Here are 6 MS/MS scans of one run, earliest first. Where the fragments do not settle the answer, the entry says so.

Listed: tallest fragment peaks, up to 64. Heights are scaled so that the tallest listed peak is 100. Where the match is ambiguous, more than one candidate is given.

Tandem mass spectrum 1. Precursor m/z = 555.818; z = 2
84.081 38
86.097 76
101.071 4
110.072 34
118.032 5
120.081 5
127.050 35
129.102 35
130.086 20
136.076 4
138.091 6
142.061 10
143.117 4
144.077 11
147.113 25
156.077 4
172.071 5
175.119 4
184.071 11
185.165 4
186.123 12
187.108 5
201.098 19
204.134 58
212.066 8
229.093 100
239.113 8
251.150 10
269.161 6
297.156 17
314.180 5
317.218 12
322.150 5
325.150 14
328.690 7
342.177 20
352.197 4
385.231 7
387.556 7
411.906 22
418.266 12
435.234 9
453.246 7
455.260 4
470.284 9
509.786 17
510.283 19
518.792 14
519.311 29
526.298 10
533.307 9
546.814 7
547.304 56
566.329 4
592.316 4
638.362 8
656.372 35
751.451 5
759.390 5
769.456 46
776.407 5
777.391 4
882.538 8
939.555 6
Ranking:
#1 [+57.0215]-NGIIHTTIGK	90%
Monoisotopic mass: 1109.6193 Da; Cleavages seen: 9 of 9; Measured neutral mass: 1109.621 Da
Fragment annotation:
147.11  y(1) +K
204.13  y(2) +G
317.22  y(3) +I
418.27  y(4) +T
519.31  y(5) +T
656.37  y(6) +H
328.69  y(6) 2+
769.46  y(7) +I
385.23  y(7) 2+
882.54  y(8) +I
939.56  y(9) +G
470.28  y(9) 2+
172.07  b(1) +[+57.0215]-N
229.09  b(2) +G
342.18  b(3) +I
455.26  b(4) +I
592.32  b(5) +H
129.10  y(1)-H2O
130.09  y(1)-NH3
186.12  y(2)-H2O
187.11  y(2)-NH3
638.36  y(6)-H2O
751.45  y(7)-H2O
212.07  b(2)-NH3
325.15  b(3)-NH3
776.41  b(7)-H2O
777.39  b(7)-NH3
144.08  a(1)
201.10  a(2)
314.18  a(3)
546.81  precursor-H2O 2+
547.30  precursor-NH3 2+
239.11  int(HT)
251.15  int(IH)
352.20  int(IHT)
453.25  int(IHTT)
84.08  imm(K-NH3)
86.10  imm(L/I)
110.07  imm(H)

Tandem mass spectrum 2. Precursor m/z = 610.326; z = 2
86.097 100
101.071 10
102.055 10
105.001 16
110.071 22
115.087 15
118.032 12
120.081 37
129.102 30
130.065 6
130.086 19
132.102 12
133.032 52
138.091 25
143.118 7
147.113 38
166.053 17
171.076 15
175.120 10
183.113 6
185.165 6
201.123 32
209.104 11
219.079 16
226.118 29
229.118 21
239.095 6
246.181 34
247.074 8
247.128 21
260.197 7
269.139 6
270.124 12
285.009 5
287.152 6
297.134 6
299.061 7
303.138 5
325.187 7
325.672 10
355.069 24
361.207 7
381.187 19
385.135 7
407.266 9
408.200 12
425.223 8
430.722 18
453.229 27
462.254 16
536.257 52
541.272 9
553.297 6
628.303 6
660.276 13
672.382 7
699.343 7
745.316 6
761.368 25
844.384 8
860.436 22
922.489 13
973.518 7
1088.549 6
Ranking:
#1 HAAQQPQVLDI	99%
Monoisotopic mass: 1218.6357 Da; Cleavages seen: 7 of 10; Measured neutral mass: 1218.637 Da
Fragment annotation:
132.10  y(1) +I
247.13  y(2) +D
209.10  b(2) +HA
408.20  b(4) +AQ
536.26  b(5) +Q
761.37  b(7) +PQ
381.19  b(7) 2+
860.44  b(8) +V
430.72  b(8) 2+
973.52  b(9) +L
1088.55  b(10) +D
229.12  y(2)-H2O
325.19  int(PQV)
553.30  int(PQVLD)
86.10  imm(L/I)
101.07  imm(Q)
110.07  imm(H)

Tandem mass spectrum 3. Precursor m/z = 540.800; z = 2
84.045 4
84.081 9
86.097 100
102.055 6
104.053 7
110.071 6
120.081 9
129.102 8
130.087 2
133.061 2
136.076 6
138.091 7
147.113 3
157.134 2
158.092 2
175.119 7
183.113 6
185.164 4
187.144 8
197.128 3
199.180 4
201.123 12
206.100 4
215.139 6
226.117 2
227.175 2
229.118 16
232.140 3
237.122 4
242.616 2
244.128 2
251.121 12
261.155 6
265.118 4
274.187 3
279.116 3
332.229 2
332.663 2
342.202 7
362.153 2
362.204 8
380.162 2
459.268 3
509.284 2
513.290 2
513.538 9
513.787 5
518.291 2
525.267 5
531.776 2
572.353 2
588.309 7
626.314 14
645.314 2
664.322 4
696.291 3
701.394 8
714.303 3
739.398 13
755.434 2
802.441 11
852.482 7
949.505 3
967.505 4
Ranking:
#1 LDILTYTNK	99%
Monoisotopic mass: 1079.5863 Da; Cleavages seen: 8 of 8; Measured neutral mass: 1079.585 Da
Fragment annotation:
147.11  y(1) +K
261.16  y(2) +N
362.20  y(3) +T
525.27  y(4) +Y
626.31  y(5) +T
739.40  y(6) +L
852.48  y(7) +I
967.51  y(8) +D
229.12  b(2) +LD
342.20  b(3) +I
129.10  y(1)-H2O
130.09  y(1)-NH3
244.13  y(2)-NH3
949.51  y(8)-H2O
802.44  b(7)-H2O
201.12  a(2)
187.14  int(LT-CO)
197.13  int(LT-H2O)
199.18  int(IL-CO)
215.14  int(LT)
227.18  int(IL)
237.12  int(TY-CO)
265.12  int(TY)
84.08  imm(K-NH3)
86.10  imm(L/I)
136.08  imm(Y)

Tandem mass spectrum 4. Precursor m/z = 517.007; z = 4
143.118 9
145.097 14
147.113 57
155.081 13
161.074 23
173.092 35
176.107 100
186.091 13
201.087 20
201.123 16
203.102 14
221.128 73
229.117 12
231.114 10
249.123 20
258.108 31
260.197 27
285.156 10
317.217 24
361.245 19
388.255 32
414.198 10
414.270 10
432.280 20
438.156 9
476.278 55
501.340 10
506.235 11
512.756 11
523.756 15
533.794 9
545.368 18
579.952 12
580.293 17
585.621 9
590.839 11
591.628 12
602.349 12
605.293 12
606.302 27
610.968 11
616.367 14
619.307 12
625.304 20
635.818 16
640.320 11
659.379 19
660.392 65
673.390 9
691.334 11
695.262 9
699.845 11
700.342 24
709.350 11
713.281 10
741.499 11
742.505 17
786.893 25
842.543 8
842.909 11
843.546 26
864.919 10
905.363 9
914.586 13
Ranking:
#1 FTAEGVQEIDYKDIATLK with an aluminium ion in place of three protons (+23.958 Da) (unlocalised)	90%
Measured neutral mass: 2063.999 Da
Fragment annotation:
147.11  y(1) +K
260.20  y(2) +L
361.25  y(3) +T
432.28  y(4) +A
545.37  y(5) +I
660.39  y(6) +D
476.28  y(8) 2+ +YK
533.79  y(9) 2+ +D
606.30  y(16) 3+
249.12  b(2) +FT
605.29  b(6)
414.27  y(4)-H2O
864.92  y(15)-NH3 2+
231.11  b(2)-H2O
221.13  a(2)
258.11  int(AEG)
285.16  int(GVQ)
414.20  int(EGVQ)
438.16  int(GVQE[+23.9581])

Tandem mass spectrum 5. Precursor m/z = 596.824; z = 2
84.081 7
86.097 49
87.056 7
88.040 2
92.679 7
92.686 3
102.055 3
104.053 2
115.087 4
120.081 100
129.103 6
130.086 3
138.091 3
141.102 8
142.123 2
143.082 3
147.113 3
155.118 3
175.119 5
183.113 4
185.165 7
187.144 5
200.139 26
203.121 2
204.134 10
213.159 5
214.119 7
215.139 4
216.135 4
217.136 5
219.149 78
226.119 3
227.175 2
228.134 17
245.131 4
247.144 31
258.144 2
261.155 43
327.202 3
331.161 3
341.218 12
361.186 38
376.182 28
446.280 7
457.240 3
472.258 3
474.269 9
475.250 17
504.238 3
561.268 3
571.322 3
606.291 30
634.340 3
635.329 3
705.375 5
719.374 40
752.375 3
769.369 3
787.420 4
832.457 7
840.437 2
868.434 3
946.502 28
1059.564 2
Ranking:
#1 FVNILMVD[+57.0215]GK	65%
#2 other	35%
Measured neutral mass: 1191.633 Da
Fragment annotation:
147.11  y(1) +K
204.13  y(2) +G
376.18  y(3) +D[+57.0215]
475.25  y(4) +V
606.29  y(5) +M
719.37  y(6) +L
832.46  y(7) +I
946.50  y(8) +N
247.14  b(2) +FV
361.19  b(3) +N
474.27  b(4) +I
129.10  y(1)-H2O
130.09  y(1)-NH3
457.24  b(4)-NH3
219.15  a(2)
200.14  int(NI-CO)
214.12  int(VN)
217.14  int(LM-CO)
227.18  int(IL)
228.13  int(NI)
245.13  int(LM)
327.20  int(VNI)
341.22  int(NIL)
472.26  int(NILM)
84.08  imm(K-NH3)
86.10  imm(L/I)
87.06  imm(N)
104.05  imm(M)
120.08  imm(F)

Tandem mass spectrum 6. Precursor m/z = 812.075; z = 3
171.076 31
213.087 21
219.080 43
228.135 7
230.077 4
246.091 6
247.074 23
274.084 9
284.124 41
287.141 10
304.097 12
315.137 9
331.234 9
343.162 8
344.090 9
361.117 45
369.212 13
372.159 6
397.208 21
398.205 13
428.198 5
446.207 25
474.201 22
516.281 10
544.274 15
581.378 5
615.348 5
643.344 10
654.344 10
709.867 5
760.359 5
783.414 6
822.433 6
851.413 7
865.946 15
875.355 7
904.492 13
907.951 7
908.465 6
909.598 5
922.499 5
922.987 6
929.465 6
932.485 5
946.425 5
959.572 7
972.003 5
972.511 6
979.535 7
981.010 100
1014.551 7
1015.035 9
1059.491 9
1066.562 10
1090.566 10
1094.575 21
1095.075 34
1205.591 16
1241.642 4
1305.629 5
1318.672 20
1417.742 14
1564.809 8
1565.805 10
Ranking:
#1 DMGGLPDALFVIDADH[+57.0215]EHIAIK	50%
#2 DMGGLPDALFVIDADHE[+57.0215]HIAIK	20%
#3 other	30%
Same sequence; the site is what is uncertain.
Measured neutral mass: 2433.203 Da
Fragment annotation, taking the likeliest candidate:
331.23  y(3) +AIK
581.38  y(5) +HI
904.49  y(7) +H[+57.0215]E
1090.57  y(9) +AD
1205.59  y(10) +D
1318.67  y(11) +I
1417.74  y(12) +V
1564.81  y(13) +F
932.49  y(16) 2+ +DAL
981.01  y(17) 2+ +P
1094.58  y(20) 2+ +GGL
247.07  b(2) +DM
304.10  b(3) +G
361.12  b(4) +G
474.20  b(5) +L
972.00  y(17)-H2O 2+
219.08  a(2)
446.21  a(5)
213.09  int(PD)
228.14  int(GGL)
246.09  int(MGG)
284.12  int(PDA)
397.21  int(LPDA)
544.27  int(PDALF)
643.34  int(PDALFV)
972.51  y(17)-H2O 2+ isotope
1095.08  y(20) 2+ isotope
1565.81  y(13) isotope

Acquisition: Conditions of this sample: method: data-dependent acquisition. Proteins were proteolysed with trypsin. Peptide fragmentation: HCD.